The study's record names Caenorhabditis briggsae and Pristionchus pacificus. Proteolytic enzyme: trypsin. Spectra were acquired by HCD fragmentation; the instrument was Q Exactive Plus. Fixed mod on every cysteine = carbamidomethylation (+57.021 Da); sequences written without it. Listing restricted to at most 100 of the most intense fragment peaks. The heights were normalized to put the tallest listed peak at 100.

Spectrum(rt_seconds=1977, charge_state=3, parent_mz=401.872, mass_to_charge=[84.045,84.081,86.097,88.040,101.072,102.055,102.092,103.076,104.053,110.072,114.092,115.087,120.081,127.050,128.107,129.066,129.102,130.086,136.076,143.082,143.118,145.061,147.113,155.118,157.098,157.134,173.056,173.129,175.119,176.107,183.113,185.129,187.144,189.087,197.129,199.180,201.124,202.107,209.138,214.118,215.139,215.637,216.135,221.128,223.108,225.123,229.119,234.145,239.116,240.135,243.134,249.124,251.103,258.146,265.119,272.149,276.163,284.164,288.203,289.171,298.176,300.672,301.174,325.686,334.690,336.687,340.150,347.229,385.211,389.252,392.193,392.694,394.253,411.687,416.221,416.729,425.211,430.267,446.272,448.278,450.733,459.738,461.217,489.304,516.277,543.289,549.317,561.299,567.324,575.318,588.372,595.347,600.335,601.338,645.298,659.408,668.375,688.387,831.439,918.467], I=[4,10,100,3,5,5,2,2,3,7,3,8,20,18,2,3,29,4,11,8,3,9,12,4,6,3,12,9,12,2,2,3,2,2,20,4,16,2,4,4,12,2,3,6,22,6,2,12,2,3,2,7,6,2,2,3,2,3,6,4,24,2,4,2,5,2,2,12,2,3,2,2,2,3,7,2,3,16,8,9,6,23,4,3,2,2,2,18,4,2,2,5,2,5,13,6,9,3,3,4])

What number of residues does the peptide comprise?
11 residues.

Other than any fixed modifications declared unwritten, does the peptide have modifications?
No modifications to list.

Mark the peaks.
mz,ion
86.097,imm. L/I
129.102,y1-H2O
459.738,y8++
430.267,y4
147.113,y1
173.056,b2
234.145,y2
136.076,imm. Y
84.081,imm. K-NH3
668.375,y6
145.061,a2
416.221,y7++
110.072,imm. H
450.733,y8-H2O++
334.690,y6++
567.324,y5
918.467,y8
130.086,y1-NH3
88.040,imm. D
216.135,y2-H2O
831.439,y7
284.164,y5++
516.277,y9++
549.317,y5-H2O
215.637,y4++
325.686,y6-H2O++
258.146,a3

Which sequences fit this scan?
GDISYTHPVSK
Probability: 0.99

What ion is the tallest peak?
m/z 86.097, ion imm. L/I, the immonium ion of leucine or isoleucine.